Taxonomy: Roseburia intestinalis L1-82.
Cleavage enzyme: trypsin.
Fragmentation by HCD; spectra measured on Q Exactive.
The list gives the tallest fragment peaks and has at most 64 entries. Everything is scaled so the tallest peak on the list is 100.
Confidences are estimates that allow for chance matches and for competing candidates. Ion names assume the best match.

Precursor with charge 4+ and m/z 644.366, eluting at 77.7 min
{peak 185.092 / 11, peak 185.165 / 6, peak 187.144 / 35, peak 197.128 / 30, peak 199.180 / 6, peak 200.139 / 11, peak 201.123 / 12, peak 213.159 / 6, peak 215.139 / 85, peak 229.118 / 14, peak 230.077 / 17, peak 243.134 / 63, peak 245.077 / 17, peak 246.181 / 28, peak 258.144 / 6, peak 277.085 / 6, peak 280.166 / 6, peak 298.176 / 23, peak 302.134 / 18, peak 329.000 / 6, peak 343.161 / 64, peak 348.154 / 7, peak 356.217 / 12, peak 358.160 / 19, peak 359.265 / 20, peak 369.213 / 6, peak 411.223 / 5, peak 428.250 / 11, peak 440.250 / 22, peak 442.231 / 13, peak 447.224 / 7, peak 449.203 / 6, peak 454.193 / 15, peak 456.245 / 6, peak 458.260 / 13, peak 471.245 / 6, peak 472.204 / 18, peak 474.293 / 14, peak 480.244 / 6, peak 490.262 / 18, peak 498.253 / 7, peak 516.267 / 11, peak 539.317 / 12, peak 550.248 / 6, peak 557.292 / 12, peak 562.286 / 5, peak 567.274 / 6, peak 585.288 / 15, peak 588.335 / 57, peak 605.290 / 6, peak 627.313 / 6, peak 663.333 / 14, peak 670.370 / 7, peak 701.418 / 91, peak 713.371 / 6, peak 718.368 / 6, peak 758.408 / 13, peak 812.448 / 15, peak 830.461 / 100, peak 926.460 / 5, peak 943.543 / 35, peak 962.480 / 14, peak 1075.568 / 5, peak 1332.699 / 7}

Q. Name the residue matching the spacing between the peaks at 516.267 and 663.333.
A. The residue mass of phenylalanine (F) is 147.068, which matches the gap of 147.066.

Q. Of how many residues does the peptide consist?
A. The peptide has 23 residues.

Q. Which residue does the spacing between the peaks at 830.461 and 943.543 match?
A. Here the gap is 113.082, a match for leucine or isoleucine (L/I) with its residue mass of 113.084.

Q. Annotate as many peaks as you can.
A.
y2 +VK 246.18
y3 +L 359.27
y4 +D 474.29
y5 +N 588.34
y6 +L 701.42
y7 +E 830.46
y8 +L 943.54
b2 +LT 215.14
b5 +TAE 516.27
b6 +F 663.33
b9 +IDA 962.48
b10 +I 1075.57
b12 +KE 1332.70
y7-H2O 812.45
b2-H2O 197.13
b3-H2O 298.18
b4-H2O 369.21
b5-H2O 498.25
b7-H2O 758.41
a2 187.14
internal VL-CO 185.17
internal LS 201.12
internal VL 213.16
internal ID 229.12
internal ND 230.08
internal EL 243.13
internal KE 258.14
internal TAE 302.13
internal LND 343.16
internal AEF 348.15
internal LEL 356.22
internal DAIK 428.25
internal NDLV 442.23
internal FIDA 447.22
internal TAEF 449.20
internal LNDL 456.25
internal KELS 458.26
internal ELND 472.20

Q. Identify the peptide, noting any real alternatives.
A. LTTAEFIDAIKELSVLELNDLVK [confident]

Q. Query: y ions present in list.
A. y2, y3, y4, y5, y6, y7 and y8.

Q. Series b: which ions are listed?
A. b2, b5, b6, b9, b10 and b12.